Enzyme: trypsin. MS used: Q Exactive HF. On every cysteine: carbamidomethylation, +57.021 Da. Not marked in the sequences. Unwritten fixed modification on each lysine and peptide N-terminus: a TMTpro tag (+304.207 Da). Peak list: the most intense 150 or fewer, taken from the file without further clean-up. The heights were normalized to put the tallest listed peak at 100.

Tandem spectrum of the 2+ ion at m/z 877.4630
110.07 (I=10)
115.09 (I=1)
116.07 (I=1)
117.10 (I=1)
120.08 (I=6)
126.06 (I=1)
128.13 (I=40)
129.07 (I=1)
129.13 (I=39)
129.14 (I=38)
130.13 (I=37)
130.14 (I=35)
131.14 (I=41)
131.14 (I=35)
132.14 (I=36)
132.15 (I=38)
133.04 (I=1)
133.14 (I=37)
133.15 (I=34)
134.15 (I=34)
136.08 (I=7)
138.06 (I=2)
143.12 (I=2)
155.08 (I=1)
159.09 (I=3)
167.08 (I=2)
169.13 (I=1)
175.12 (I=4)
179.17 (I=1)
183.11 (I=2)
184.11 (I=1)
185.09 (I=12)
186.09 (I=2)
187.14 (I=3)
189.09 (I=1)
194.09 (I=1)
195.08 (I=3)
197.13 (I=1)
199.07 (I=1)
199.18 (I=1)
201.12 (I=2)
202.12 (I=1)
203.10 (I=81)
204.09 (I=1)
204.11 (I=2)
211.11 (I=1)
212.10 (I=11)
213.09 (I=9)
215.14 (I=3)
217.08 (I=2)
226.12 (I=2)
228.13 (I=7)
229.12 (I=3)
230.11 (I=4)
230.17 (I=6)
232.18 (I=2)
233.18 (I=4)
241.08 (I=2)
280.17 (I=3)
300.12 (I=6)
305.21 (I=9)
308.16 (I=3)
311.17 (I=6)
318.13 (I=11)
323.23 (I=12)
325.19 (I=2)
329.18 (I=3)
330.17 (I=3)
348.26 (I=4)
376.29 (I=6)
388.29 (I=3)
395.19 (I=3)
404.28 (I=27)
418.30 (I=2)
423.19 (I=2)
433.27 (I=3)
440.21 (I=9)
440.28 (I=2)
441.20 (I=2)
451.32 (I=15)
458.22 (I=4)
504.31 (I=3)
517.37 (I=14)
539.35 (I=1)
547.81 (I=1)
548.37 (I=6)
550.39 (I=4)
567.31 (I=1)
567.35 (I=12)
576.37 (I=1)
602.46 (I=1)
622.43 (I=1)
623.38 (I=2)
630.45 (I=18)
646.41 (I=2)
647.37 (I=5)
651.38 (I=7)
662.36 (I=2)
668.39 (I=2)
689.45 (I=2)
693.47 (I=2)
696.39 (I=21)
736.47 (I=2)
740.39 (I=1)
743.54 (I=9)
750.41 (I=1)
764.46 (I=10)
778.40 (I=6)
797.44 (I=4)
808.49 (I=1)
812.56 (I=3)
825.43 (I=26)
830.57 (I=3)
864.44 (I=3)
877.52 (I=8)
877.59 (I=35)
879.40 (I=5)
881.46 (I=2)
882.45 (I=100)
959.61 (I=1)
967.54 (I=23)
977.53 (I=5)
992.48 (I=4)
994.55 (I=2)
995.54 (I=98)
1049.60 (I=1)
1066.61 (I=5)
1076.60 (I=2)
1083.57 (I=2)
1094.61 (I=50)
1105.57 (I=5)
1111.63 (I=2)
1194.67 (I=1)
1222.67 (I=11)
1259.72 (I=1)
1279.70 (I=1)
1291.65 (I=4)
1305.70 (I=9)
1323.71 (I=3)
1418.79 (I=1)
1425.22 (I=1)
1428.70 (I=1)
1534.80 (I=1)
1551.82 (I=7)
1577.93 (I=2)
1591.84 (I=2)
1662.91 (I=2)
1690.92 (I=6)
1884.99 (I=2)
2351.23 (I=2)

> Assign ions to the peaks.
  203.10 y2
  318.13 y3
  404.28 b1
  567.35 b2
  696.39 b3
  825.43 b4
  882.45 b5
  995.54 b6
  1094.61 b7
  1222.67 b8
  1323.71 b9
  1551.82 b11
  185.09 y2-18
  300.12 y3-18
  864.44 b5-18
  977.53 b6-18
  1076.60 b7-18
  1305.70 b9-18
  1418.79 b10-18
  1534.80 b11-17
  376.29 a1
  539.35 a2
  668.39 a3
  797.44 a4
  967.54 a6
  1066.61 a7
  1194.67 a8
  187.14 TL-28 internal
  197.13 TL-18 internal
  201.12 LD-28 internal
  202.12 QT-28 internal
  212.10 QT-18 internal
  213.09 DP internal
  215.14 TL internal
  228.13 VQ internal
  229.12 LD internal
  230.11 QT internal
  311.17 VQT-18 internal
  329.18 VQT internal
  330.17 TLD internal
  458.22 QTLD internal
  136.08 Imm-Y
  305.21 tag ion
  128.13 reporter
  129.13 reporter
  129.14 reporter
  130.13 reporter
  130.14 reporter
  131.14 reporter
  131.14 reporter
  132.14 reporter
  132.15 reporter
  133.14 reporter
  133.15 reporter
  134.15 reporter
  204.11 y2 iso1

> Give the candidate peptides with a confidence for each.
VYEEGLVQTLDPS (high, 99%)